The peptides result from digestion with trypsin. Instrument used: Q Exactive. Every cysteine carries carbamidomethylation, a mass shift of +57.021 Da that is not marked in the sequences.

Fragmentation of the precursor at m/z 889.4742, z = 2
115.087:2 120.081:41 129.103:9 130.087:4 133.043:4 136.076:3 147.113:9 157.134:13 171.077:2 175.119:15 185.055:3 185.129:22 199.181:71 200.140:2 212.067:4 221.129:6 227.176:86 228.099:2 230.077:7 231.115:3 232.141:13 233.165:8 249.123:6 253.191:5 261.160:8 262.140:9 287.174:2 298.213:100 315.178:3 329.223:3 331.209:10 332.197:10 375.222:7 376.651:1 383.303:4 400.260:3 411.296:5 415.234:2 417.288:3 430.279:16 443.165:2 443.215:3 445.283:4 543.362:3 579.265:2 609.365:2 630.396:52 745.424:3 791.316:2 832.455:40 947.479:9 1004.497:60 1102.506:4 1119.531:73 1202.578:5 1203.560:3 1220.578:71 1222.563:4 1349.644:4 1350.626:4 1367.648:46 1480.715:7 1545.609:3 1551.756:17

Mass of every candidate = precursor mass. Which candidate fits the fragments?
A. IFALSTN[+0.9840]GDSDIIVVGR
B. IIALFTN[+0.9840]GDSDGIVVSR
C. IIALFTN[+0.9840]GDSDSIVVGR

Candidate C: IIALFTN[+0.9840]GDSDSIVVGR.

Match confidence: confident
Ions assigned:
120.081: immonium F
157.134: int. IA-CO
175.119: y1
185.129: int. IA
199.181: a2
221.129: int. FT-CO
227.176: b2
231.115: int. FT-H2O
232.141: y2
233.165: int. LF-CO
249.123: int. FT
261.160: int. LF
298.213: b3
331.209: y3
332.197: int. ALF
383.303: a4
411.296: b4
430.279: y4
445.283: int. IALF
543.362: y5
630.396: y6
745.424: y7
832.455: y8
947.479: y9
1004.497: y10
1102.506: y11-NH3
1119.531: y11
1202.578: y12-H2O
1203.560: y12-NH3
1220.578: y12
1349.644: y13-H2O
1350.626: y13-NH3
1367.648: y13
1551.756: y15